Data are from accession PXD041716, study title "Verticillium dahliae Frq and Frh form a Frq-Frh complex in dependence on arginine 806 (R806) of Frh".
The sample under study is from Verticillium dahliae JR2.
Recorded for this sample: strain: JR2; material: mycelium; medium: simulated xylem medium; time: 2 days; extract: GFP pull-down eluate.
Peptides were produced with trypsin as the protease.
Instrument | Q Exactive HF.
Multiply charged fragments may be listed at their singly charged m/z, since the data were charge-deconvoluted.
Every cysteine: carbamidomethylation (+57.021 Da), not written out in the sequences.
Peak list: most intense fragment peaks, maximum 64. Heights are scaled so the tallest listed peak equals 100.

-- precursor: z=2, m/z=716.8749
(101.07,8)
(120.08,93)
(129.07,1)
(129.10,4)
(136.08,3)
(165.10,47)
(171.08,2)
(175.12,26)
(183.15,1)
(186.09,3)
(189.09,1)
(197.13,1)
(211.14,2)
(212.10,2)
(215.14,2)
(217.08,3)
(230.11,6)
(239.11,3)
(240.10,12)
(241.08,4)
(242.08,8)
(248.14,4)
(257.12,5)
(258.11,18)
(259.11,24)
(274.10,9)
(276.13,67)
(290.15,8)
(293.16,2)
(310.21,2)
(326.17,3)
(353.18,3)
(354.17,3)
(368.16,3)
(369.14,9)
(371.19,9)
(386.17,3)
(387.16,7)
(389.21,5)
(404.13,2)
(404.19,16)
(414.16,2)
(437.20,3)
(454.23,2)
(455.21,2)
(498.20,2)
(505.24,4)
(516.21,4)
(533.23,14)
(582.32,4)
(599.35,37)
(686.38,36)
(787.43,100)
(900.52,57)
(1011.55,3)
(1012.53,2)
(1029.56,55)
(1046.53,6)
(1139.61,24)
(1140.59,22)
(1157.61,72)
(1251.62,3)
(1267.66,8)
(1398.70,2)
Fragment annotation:
175.12: y1
290.15: y2
389.21: y3
599.35: y5
686.38: y6
787.43: y7
900.52: y8
1029.56: y9
1157.61: y10
276.13: b2
404.19: b3
533.23: b4
582.32: y5-NH3
1011.55: y9-H2O
1012.53: y9-NH3
1139.61: y10-H2O
1140.59: y10-NH3
1267.66: y11-H2O
259.11: b2-NH3
387.16: b3-NH3
516.21: b4-NH3
248.14: a2
505.24: a4
171.08: internal TS-H2O
183.15: internal PL-CO
189.09: internal TS
197.13: internal IT-H2O
211.14: internal PL
215.14: internal IT
230.11: internal QE-CO
240.10: internal QE-H2O
257.12: internal QQ
258.11: internal QE
310.21: internal PLV
353.18: internal QEI-H2O
371.19: internal QEI
101.07: imm(Q)
120.08: imm(F)
Proposed peptide: FQQEITSPLVDR (99%)
PTMs: none
Theoretical neutral mass: 1431.7358 Da
Mass error: -0.4 ppm
Bonds covered: 9 of 11
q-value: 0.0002
Order not shown by the fragments: F1-Q2, P8-L9